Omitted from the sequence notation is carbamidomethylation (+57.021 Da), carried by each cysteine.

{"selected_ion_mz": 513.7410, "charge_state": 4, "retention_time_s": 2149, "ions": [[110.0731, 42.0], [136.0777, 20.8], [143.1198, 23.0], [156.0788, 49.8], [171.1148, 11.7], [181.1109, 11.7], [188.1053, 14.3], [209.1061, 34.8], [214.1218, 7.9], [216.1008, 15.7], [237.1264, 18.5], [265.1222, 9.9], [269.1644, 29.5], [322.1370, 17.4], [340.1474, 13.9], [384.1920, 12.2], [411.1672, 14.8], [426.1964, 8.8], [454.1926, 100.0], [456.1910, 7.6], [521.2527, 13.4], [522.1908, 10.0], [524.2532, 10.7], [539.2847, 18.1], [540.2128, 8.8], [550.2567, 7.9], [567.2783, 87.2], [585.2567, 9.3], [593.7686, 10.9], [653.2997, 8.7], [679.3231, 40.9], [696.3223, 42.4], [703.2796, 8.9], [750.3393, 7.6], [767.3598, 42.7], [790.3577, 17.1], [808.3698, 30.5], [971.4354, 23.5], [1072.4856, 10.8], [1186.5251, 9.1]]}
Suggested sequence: HAMNLEAVNTYEGTHDIH
Chance of being right: 99%
Calculated monoisotopic mass: 2050.9167 Da
Precursor mass error: +8.9 ppm
Share of listed intensity explained: 94%
Protein: Glutaryl-CoA dehydrogenase, mitochondrial (GCDH, Q92947)
Position in protein: 403-420
Order taken from the database: H1-A2, G13-T14
Annotated peaks: 454.1926 [b4] | 567.2783 [b5] | 156.0788 [y1] | 767.3598 [b7] | 696.3223 [b6] | 110.0731 [H immonium] | 679.3231 [y6] | 209.1061 [b2] | 808.3698 [y7] | 269.1644 [y2] | 971.4354 [y8] | 143.1198 [internal AV-CO] | 136.0777 [Y immonium] | 237.1264 [internal TY-CO] | 539.2847 [a5] | 322.1370 [b3-H2O] | 790.3577 [y7-H2O] | 216.1008 [internal NT] | 411.1672 [internal GTHD] | 188.1053 [internal NT-CO] | 340.1474 [b3] | 521.2527 [y4] | 384.1920 [y3] | 181.1109 [a2] | 171.1148 [internal AV] | 593.7686 [y10++] | 1072.4856 [y9] | 265.1222 [internal TY] | 585.2567 [y10-NH3++] | 1186.5251 [y10] | 426.1964 [a4] | 550.2567 [b5-NH3] | 214.1218 [internal VN] | 750.3393 [b7-NH3]

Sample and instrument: Biological source: Homo sapiens. These are HCD spectra.